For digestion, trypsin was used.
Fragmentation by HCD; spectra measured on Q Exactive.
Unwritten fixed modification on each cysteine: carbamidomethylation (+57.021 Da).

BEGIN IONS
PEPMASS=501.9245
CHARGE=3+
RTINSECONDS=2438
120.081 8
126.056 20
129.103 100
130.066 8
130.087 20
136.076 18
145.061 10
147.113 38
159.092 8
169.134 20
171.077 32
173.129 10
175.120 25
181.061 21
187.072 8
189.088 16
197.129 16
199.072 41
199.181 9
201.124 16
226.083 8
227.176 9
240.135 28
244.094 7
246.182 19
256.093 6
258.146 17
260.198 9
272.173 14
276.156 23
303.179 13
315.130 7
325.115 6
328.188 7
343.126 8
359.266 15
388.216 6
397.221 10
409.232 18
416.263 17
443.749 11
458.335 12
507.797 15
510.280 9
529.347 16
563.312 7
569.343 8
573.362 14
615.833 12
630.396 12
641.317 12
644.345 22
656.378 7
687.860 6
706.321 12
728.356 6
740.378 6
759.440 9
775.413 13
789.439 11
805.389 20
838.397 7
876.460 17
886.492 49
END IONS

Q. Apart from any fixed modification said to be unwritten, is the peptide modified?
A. No reportable modification.

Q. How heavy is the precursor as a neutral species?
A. Result 1502.752 Da; calc: (m/z − 1.00728) × 3.

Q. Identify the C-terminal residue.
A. K, that is, lysine.

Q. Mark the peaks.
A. 147.11: y1+; 246.18: y2+; 359.27: y3+; 458.34: y4+; 573.36: y5+; 789.44: y7+; 886.49: y8+; 443.75: y8++; 507.80: y9++; 615.83: y11++; 644.35: y12++; 687.86: y13++; 129.10: y1-H2O+; 130.09: y1-NH3+; 563.31: y10-H2O++; 199.07: b2-H2O+; 256.09: b3-H2O+; 343.13: b4-H2O+; 189.09: a2+; 328.19: int(DVL); 641.32: int(PSEDVL)

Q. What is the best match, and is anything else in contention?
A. ESGSEKPSEDVLVK (confident, 99%)